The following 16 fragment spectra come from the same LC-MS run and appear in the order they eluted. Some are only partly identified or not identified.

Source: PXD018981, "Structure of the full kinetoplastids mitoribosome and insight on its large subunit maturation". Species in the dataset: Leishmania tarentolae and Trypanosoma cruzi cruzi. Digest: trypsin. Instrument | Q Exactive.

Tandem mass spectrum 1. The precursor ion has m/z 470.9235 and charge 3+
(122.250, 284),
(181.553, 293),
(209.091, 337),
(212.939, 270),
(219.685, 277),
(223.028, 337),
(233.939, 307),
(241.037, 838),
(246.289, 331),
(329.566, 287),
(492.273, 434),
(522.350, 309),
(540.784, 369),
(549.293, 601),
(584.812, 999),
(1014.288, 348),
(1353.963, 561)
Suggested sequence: NKANGGEALPQRR, probability 90%
Molecular formula: C57H99N23O19
Peak annotations: 492.27 [y9^2+], 549.29 [y10^2+], 584.81 [y11^2+], 540.78 [b11^2+]

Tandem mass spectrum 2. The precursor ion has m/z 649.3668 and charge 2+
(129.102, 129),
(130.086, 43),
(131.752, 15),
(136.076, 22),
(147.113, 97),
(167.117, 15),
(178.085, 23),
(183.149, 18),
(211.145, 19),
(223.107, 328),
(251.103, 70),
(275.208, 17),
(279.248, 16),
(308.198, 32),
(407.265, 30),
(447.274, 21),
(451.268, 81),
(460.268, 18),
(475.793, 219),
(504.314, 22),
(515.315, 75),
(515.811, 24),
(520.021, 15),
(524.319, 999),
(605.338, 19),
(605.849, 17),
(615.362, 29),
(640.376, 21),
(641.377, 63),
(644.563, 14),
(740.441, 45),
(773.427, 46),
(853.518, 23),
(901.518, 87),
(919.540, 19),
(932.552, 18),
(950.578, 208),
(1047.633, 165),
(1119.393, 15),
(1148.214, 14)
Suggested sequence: SYPPLVHASAKK, probability 99%
Molecular formula: C60H96N16O16
Peak annotations: 147.11 [y1], 275.21 [y2], 504.31 [y5], 641.38 [y6], 740.44 [y7], 853.52 [y8], 950.58 [y9], 475.79 [y9^2+], 1047.63 [y10], 524.32 [y10^2+], 605.85 [y11^2+], 251.10 [b2], 129.10 [y1-18], 130.09 [y1-17], 515.32 [y10-18^2+], 515.81 [y10-17^2+], 223.11 [a2], 183.15 [PL-28 internal], 211.15 [PL internal], 308.20 [PPL internal], 407.27 [PPLV internal], 447.27 [PLVH internal], 605.34 [PLVHAS internal], 615.36 [PPLVHA internal], 136.08 [Y immonium]

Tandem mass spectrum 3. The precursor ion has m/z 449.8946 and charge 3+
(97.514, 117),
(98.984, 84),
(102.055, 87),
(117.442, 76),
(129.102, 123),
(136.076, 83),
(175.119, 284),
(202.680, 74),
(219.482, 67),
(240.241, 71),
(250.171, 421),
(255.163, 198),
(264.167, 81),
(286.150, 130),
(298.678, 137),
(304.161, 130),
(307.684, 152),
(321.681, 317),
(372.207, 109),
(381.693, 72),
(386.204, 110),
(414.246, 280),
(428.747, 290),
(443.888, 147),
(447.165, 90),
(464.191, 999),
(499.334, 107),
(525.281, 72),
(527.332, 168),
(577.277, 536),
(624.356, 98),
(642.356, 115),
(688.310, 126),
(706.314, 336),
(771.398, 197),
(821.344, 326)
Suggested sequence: REKLDEIC[+57.0215]ER, probability 99%
Molecular formula: C54H94N18O20S
Peak annotations: 175.12 [y1], 304.16 [y2], 464.19 [y3], 577.28 [y4], 706.31 [y5], 821.34 [y6], 286.15 [b2], 414.25 [b3], 527.33 [b4], 264.17 [b4^2+], 642.36 [b5], 321.68 [b5^2+], 771.40 [b6], 386.20 [b6^2+], 447.17 [y3-17], 688.31 [y5-18], 255.16 [b4-18^2+], 499.33 [a4], 443.89 [parent-18^3+], 102.06 [E immonium]

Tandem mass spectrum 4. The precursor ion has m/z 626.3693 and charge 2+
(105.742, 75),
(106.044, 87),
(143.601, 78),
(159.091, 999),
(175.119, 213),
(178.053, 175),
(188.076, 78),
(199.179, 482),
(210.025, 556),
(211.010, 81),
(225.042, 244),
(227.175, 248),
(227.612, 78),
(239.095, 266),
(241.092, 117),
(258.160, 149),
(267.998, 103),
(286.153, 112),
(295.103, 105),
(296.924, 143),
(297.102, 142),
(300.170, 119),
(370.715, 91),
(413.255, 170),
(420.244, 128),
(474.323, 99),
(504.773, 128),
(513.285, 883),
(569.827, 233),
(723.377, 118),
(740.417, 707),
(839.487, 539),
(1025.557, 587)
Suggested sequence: LLWVNSHVKR, probability 99%
Molecular formula: C58H94N18O13
Peak annotations: 175.12 [y1], 740.42 [y6], 370.72 [y6^2+], 839.49 [y7], 420.24 [y7^2+], 1025.56 [y8], 513.29 [y8^2+], 569.83 [y9^2+], 227.18 [b2], 413.26 [b3], 504.77 [y8-17^2+], 199.18 [a2], 258.16 [WV-28 internal], 286.15 [WV internal], 300.17 [LW internal], 159.09 [W immonium]

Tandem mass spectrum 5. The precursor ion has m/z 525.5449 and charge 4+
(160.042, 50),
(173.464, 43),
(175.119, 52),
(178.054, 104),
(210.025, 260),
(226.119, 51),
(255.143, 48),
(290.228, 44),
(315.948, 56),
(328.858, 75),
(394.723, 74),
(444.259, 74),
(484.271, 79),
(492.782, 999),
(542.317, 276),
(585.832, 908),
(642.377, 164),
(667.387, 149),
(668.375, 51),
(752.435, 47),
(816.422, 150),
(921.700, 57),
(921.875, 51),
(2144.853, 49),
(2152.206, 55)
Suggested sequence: SKVVSSGGNISVPVGRETLGR, probability 90%
Molecular formula: C88H155N29O30
Peak annotations: 175.12 [y1], 394.72 [y7^2+], 444.26 [y8^2+], 492.78 [y9^2+], 328.86 [y9^3+], 542.32 [y10^2+], 585.83 [y11^2+], 642.38 [y12^2+], 816.42 [b9]

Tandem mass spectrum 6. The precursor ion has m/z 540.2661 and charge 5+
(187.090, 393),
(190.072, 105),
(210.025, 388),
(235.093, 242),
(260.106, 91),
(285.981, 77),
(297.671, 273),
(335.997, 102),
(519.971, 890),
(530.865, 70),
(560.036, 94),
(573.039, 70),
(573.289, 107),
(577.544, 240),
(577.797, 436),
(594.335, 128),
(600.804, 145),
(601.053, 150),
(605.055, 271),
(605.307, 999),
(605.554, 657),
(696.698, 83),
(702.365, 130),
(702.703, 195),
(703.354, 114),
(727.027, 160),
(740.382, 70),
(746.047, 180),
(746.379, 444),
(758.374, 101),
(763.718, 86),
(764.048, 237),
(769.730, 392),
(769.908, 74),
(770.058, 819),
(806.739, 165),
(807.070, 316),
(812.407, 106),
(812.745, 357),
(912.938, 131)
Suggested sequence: MMQAMSRPLNADRTITGNDGRFSK, probability 60%
Peak annotations: 594.34 [y5], 297.67 [y5^2+], 702.37 [y19^3+], 746.05 [y20^3+], 769.73 [y21^3+], 812.41 [y22^3+], 235.09 [a2], 702.70 [y19^3+ 13C], 746.38 [y20^3+ 13C], 770.06 [y21^3+ 13C]

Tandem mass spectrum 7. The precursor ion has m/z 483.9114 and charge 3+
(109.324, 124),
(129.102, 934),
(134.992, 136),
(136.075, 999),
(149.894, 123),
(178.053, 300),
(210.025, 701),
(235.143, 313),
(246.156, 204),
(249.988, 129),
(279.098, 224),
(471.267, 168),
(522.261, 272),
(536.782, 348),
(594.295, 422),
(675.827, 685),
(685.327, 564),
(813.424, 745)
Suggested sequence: VYDMKKYFEAR, probability 99%
Molecular formula: C67H100N16O18S
Peak annotations: 246.16 [y2], 522.26 [y4], 685.33 [y5], 813.42 [y6], 471.27 [y7^2+], 536.78 [y8^2+], 594.30 [y9^2+], 675.83 [y10^2+], 235.14 [a2], 279.10 [YD internal], 136.08 [Y immonium]

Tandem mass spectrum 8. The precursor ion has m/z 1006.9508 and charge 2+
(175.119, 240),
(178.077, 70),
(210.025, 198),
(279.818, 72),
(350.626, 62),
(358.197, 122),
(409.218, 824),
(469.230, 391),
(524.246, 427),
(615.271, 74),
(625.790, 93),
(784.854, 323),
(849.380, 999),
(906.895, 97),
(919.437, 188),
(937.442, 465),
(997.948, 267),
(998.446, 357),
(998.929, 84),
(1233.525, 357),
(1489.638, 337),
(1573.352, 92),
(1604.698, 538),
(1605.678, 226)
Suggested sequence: SLDENGFPTDARADDYAR, probability 90%
Molecular formula: C84H125N25O33
Peak annotations: 175.12 [y1], 409.22 [y3], 524.25 [y4], 937.44 [y8], 625.79 [y11^2+], 784.85 [y14^2+], 849.38 [y15^2+], 906.90 [y16^2+], 1489.64 [b14], 1604.70 [b15], 919.44 [y8-18], 997.95 [parent-18^2+], 998.45 [parent-17^2+]

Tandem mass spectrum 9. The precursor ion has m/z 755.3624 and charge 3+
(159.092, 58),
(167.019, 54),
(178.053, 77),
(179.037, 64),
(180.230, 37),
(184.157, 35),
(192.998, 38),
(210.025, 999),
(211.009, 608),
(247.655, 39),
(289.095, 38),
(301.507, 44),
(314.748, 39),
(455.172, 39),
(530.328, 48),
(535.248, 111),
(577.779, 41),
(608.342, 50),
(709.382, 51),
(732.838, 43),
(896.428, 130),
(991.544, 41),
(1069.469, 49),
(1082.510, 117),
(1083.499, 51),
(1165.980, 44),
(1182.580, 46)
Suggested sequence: AAGFKPHMNDIWC[+57.0215]QLNYAK, probability 90%
Molecular formula: C102H150N28O27S2
Peak annotations: 608.34 [y5], 896.43 [y7], 1082.51 [y8], 709.38 [b7], 1069.47 [b10], 535.25 [b10^2+], 1182.58 [b11], 159.09 [W immonium]

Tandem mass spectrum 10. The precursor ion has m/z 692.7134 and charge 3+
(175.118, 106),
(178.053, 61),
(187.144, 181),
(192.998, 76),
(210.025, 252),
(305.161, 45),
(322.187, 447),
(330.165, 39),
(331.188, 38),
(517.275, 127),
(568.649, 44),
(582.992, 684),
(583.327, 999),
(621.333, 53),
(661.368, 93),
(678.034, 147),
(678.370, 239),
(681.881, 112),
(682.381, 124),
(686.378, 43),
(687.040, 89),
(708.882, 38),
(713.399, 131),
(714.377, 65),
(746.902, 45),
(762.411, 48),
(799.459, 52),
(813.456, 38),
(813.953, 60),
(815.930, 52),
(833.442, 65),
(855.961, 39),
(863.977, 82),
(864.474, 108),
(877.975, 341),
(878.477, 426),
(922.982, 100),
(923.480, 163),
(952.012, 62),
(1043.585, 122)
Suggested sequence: TLDVREYRPLATPIEFR, probability 99%
Molecular formula: C94H150N26O27
Peak annotations: 175.12 [y1], 322.19 [y2], 661.37 [y5], 331.19 [y5^2+], 762.41 [y6], 833.44 [y7], 1043.59 [y9], 681.88 [y11^2+], 582.99 [y14^3+], 621.33 [y15^3+], 330.17 [b3], 714.38 [b6], 517.28 [b8^2+], 813.46 [b14^2+], 877.98 [b15^2+], 305.16 [y2-17], 815.93 [y13-17^2+], 922.98 [y15-17^2+], 187.14 [a2], 686.38 [a6], 687.04 [parent-17^3+], 583.33 [y14^3+ 13C], 682.38 [y11^2+ 13C], 813.95 [b14^2+ 13C], 878.48 [b15^2+ 13C], 923.48 [y15-17^2+ 13C]

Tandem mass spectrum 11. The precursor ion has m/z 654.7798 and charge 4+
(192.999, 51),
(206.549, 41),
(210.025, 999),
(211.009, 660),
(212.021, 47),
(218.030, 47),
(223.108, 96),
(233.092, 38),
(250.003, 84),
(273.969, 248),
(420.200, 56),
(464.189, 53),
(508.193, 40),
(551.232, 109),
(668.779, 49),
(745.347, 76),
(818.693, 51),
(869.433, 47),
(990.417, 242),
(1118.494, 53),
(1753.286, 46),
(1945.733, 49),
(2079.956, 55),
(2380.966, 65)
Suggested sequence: YSEDMRDVMEELQGGMSTHNMR, probability 60%
Peak annotations: 420.20 [y3], 745.35 [y6], 990.42 [y9], 1118.49 [y10], 551.23 [y10-17^2+], 233.09 [b2-18], 223.11 [a2]

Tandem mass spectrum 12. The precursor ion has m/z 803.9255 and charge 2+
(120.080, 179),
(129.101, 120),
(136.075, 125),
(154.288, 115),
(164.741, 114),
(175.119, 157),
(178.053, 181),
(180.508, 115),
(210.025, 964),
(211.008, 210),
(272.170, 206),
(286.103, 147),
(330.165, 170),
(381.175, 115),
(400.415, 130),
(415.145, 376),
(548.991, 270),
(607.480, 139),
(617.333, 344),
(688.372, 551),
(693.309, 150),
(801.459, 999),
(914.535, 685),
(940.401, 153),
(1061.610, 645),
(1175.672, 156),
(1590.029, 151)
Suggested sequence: ESSELFIIASNLQR, probability 90%
Molecular formula: C70H115N19O24
Peak annotations: 175.12 [y1], 617.33 [y5], 688.37 [y6], 801.46 [y7], 914.54 [y8], 1061.61 [y9], 693.31 [b6], 286.10 [b3-18], 415.15 [b4-18], 330.17 [SEL internal], 120.08 [F immonium]

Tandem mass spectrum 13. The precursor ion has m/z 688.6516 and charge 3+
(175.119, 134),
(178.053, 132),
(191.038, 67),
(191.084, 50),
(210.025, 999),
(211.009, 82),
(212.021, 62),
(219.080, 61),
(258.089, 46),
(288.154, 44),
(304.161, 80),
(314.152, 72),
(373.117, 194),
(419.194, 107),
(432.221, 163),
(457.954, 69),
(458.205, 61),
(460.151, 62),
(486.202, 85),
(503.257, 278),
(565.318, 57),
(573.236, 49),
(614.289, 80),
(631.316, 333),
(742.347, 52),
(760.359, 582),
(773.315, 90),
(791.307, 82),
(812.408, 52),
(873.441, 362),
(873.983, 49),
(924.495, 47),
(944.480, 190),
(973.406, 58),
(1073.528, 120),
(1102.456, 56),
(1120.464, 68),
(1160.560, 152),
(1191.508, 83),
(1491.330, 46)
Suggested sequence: MSLSPC[+57.0215]DLSEALEQAQER, probability 99%
Molecular formula: C83H138N24O33S2
Peak annotations: 175.12 [y1], 304.16 [y2], 432.22 [y3], 503.26 [y4], 631.32 [y5], 760.36 [y6], 873.44 [y7], 944.48 [y8], 1073.53 [y9], 1160.56 [y10], 219.08 [b2], 419.19 [b4], 791.31 [b7], 1120.46 [b10], 1191.51 [b11], 614.29 [y5-17], 742.35 [y6-18], 314.15 [b3-18], 973.41 [b9-18], 1102.46 [b10-18], 191.08 [a2], 258.09 [PC[+57.0215] internal], 288.15 [SLS internal], 373.12 [PC[+57.0215]D internal], 458.21 [LSPC[+57.0215] internal], 460.15 [SPC[+57.0215]D internal], 486.20 [PC[+57.0215]DL internal], 573.24 [PC[+57.0215]DLS internal]

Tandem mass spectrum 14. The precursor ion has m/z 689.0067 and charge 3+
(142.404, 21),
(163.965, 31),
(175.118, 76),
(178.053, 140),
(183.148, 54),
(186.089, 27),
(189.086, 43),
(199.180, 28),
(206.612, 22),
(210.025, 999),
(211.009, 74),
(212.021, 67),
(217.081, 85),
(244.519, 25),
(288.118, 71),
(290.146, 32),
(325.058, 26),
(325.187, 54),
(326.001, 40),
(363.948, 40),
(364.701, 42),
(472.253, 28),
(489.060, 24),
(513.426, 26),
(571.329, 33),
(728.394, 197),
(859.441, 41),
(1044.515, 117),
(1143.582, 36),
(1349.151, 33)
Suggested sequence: SEAYPLNFVGQMPLVEDR, probability 90%
Molecular formula: C92H141N23O29S
Peak annotations: 175.12 [y1], 290.15 [y2], 728.39 [y6], 364.70 [y6^2+], 859.44 [y7], 1044.52 [y9], 1143.58 [y10], 217.08 [b2], 288.12 [b3], 189.09 [a2], 325.19 [PLN internal], 472.25 [PLNF internal]

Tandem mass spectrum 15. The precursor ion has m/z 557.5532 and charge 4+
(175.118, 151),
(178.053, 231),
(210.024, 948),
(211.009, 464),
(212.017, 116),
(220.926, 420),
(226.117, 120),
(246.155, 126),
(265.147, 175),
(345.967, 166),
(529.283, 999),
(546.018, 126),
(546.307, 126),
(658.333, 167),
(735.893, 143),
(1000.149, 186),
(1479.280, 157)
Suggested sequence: ERLFKPLEEALSGVEPWAR, probability 90%
Molecular formula: C102H159N27O29
Peak annotations: 175.12 [y1], 246.16 [y2], 529.28 [y4], 265.15 [y4^2+], 658.33 [y5], 546.31 [b4], 735.89 [b13^2+]

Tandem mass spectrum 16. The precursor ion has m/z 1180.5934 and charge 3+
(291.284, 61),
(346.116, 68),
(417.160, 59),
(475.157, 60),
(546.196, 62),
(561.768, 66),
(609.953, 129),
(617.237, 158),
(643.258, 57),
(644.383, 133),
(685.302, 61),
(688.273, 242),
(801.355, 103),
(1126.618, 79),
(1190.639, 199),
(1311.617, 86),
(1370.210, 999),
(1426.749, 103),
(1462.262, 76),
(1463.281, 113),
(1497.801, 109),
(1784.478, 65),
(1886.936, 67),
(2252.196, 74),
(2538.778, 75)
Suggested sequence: AC[+57.0215]GGAEAAIPFDEPLAANAAILEQLGVMDLAERR, probability 30%; else AC[+57.0215]GGAEAAIPFDEPLAANAALLEQLGVMDLAERR, probability 30%
The sequence fits with Ile and with Leu.
Peak annotations (best match): 644.38 [y5], 1190.64 [y22^2+], 1370.21 [y25^2+], 1426.75 [y26^2+], 1462.26 [y27^2+], 1497.80 [y28^2+], 346.12 [b4], 417.16 [b5], 546.20 [b6], 617.24 [b7], 688.27 [b8], 801.36 [b9]